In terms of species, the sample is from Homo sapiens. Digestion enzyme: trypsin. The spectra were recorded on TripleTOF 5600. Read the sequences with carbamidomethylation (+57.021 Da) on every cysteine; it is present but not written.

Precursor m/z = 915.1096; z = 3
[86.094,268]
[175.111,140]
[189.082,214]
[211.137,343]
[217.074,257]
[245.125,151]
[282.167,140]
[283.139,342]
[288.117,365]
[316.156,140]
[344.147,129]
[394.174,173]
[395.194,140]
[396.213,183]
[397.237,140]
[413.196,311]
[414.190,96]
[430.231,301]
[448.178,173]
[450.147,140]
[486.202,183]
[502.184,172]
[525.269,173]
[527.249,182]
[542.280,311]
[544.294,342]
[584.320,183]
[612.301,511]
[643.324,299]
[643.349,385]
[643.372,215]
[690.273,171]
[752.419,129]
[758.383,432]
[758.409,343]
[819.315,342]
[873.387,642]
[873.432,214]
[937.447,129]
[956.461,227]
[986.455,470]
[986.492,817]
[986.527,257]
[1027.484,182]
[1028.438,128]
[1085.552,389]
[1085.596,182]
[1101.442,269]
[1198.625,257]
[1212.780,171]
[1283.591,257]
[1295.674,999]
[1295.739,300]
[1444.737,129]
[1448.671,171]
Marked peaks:
* 86.094 = imm(L/I)
* 283.139 = int. PNA
* 288.117 = b3
* 316.156 = y3-NH3
* 430.231 = y4
* 527.249 = y5-NH3
* 544.294 = y5
* 643.349 = y6
* 690.273 = b6
* 758.383 = y7
* 819.315 = b7
* 873.387 = y8
* 986.492 = y9
* 1085.552 = y10
* 1101.442 = b10
* 1198.625 = y11
* 1295.674 = y12
Proposed sequence: SEASEWEPNAISFPLVLDDVNPSAR [probable, 90%]
PTMs: none | Chemical formula: C121H183N31O42 | Protein match: Discoidin domain-containing receptor 2 (DDR2, Q16832) | Order not fixed by the main ion series: S1-A3, S4-W6, P8-A10, I11-F13, P22-R25